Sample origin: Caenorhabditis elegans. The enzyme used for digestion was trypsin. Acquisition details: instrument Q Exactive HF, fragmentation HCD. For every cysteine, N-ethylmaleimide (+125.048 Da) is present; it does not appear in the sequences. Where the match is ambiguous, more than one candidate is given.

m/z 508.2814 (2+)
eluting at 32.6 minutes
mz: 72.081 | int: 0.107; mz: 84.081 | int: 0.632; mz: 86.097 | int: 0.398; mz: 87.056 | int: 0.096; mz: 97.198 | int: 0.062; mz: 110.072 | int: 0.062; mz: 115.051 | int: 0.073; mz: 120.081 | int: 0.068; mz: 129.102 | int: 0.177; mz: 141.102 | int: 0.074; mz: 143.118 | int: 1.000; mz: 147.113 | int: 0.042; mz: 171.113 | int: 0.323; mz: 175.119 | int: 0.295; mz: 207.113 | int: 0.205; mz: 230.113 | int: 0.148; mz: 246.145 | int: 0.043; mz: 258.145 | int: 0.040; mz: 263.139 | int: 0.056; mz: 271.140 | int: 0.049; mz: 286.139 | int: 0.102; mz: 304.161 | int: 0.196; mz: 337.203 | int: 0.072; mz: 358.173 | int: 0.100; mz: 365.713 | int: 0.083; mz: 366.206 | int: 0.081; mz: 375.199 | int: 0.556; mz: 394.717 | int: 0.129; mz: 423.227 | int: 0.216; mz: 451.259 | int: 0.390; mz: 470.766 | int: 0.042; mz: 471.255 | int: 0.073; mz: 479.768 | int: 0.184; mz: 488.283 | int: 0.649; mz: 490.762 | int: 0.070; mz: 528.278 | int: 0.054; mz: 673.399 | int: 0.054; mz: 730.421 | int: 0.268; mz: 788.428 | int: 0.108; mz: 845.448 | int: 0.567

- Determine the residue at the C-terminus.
  The residue is arginine (R).

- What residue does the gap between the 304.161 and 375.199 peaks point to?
  Observed 71.038, residue mass 71.037, matched to alanine (A).

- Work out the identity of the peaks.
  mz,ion
175.119,y1+
304.161,y2+
375.199,y3+
488.283,y4+
730.421,y5+
365.713,y5++
845.448,y6+
423.227,y6++
479.768,y7++
171.113,b2+
286.139,b3+
528.278,b4+
358.173,y3-NH3+
471.255,y4-NH3+
470.766,y7-H2O++
143.118,a2+
258.145,a3+
86.097,immonium L/I

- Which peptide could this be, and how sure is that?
  1. GLDK(gg)LAER (very high, 99%)